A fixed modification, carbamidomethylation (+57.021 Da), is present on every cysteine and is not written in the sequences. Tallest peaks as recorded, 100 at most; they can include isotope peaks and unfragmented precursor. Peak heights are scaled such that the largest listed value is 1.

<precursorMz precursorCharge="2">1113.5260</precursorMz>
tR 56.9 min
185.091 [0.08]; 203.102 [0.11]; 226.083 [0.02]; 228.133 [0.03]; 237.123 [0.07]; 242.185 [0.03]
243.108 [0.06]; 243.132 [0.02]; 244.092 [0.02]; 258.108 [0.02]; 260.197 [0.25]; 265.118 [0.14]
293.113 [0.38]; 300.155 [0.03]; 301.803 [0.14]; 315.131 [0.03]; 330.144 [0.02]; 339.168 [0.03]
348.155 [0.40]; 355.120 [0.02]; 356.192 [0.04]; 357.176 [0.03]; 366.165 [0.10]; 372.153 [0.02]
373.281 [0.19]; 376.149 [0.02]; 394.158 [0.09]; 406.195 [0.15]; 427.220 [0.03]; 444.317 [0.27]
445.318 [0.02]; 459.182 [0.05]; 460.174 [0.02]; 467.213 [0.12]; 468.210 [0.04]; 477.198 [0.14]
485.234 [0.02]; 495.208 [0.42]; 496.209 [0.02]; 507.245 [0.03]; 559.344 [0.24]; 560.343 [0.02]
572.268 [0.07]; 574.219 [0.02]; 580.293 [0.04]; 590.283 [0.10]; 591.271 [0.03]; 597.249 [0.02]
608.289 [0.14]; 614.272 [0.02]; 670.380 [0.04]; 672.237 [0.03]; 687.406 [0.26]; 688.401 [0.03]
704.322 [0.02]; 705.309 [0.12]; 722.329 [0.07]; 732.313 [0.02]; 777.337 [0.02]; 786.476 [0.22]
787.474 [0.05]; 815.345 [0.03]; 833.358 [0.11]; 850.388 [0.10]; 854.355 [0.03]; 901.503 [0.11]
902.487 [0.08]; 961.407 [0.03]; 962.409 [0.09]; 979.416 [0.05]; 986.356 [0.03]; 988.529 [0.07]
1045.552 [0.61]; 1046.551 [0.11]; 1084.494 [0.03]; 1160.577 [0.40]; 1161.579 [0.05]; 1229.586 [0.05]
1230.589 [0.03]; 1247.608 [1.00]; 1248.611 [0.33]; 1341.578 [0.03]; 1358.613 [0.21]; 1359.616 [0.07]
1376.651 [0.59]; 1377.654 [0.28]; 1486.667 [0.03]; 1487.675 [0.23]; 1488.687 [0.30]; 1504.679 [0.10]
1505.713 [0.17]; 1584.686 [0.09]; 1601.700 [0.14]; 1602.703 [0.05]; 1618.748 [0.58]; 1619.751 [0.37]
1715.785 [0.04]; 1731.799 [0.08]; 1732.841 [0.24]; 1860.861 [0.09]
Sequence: TTYELNQESDGSDVQDALLK, very strong
PTMs: none | Elemental formula: C93H148N24O39 | Calculated monoisotopic mass: 2225.0336 Da | Explained intensity: 82% | Cleavages seen: 17 of 19 | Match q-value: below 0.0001 | Source protein: Glutaredoxin domain-containing protein (SMACR_03922, A0A8S9A1F4) | Location: 131-150 | Protein's organism: Sordaria macrospora | Measured neutral mass: 2225.037 Da | Termini: one end was not made by the enzyme | Order not fixed by the main ion series: L19-K20
Fragment assignments: y2 = 260.197, y3 = 373.281, y4 = 444.317, y5 = 559.344, y6 = 687.406, y7 = 786.476, y8 = 901.503, y9 = 988.529, y10 = 1045.552, y11 = 1160.577, y12 = 1247.608, y13 = 1376.651, y15 = 1618.748, b2 = 203.102, b3 = 366.165, b4 = 495.208, b5 = 608.289, b6 = 722.329, b7 = 850.388, y2-H2O = 242.185, y6-NH3 = 670.380, y14-NH3 = 1487.675, b2-H2O = 185.091, b3-H2O = 348.155, b4-H2O = 477.198, b5-H2O = 590.283, b6-H2O = 704.322, b6-NH3 = 705.309, b7-NH3 = 833.358, b8-NH3 = 962.409, a4 = 467.213, a5 = 580.293, internal LN = 228.133, internal TY-CO = 237.123, internal NQ = 243.108, internal EL = 243.132, internal QD = 244.092, internal QE = 258.108, internal TY = 265.118, internal YE = 293.113, internal DAL = 300.155, internal QDA = 315.131, internal ELN-H2O = 339.168, internal LNQ = 356.192, internal ELN = 357.176, internal NQE = 372.153, internal TYE-H2O = 376.149, internal TYE = 394.158, internal YEL = 406.195, internal NQES = 459.182, internal ELNQ = 485.234, internal TYEL = 507.245, y4 iso1 = 445.318, b4 iso1 = 496.209, y5 iso1 = 560.343, y7 iso1 = 787.474, y10 iso1 = 1046.551, y11 iso1 = 1161.579, y12 iso1 = 1248.611, y13 iso1 = 1377.654, y14-NH3 iso1 = 1488.687, y15 iso1 = 1619.751

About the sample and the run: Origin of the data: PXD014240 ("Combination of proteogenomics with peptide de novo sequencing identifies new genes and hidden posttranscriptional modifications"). Sample species: Sordaria macrospora. Sample conditions: strain: R19027 (wild type); genotype: wild type; genome: PRJNA391581; material: mycelium; time: 7 days; medium: BMM liquid medium; method: trypsin digestion, pH 8. The protease here was trypsin.